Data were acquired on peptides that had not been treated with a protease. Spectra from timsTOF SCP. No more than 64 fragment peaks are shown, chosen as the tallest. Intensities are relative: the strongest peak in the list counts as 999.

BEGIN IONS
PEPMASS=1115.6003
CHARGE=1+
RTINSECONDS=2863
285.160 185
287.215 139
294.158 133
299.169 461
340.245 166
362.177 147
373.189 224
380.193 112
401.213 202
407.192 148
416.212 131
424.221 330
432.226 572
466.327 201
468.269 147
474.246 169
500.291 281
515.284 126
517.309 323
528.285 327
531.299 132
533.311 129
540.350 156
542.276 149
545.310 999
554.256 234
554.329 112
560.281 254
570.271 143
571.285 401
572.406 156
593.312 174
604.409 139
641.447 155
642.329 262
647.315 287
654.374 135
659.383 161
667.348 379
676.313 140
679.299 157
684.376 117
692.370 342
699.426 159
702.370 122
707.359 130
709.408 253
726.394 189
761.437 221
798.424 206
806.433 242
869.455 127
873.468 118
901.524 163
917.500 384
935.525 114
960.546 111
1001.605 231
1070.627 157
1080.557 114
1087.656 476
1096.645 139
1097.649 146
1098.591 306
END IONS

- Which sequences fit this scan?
    FVANLFNKY [99%]

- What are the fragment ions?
  int VAN at 285.16, int ANL at 299.17, y3 at 424.22, b4 at 432.23, a5 at 517.31, b5-NH3 at 528.29, b5 at 545.31, y4-NH3 at 554.26, y4 at 571.29, y5-NH3 at 667.35, y5 at 684.38, b6 at 692.37, y6 at 798.42, b7 at 806.43, y7 at 869.46, b8-NH3 at 917.50

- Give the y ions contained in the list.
  y3, y4, y5, y6 and y7.

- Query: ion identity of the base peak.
  Peak m/z 545.310 -> b5: the first 5 residues (FVANL), charge 1+.

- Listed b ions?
  b4, b5, b6 and b7.

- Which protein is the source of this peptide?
  Plastin-3 (PLS3, P13797), residues 369 to 377.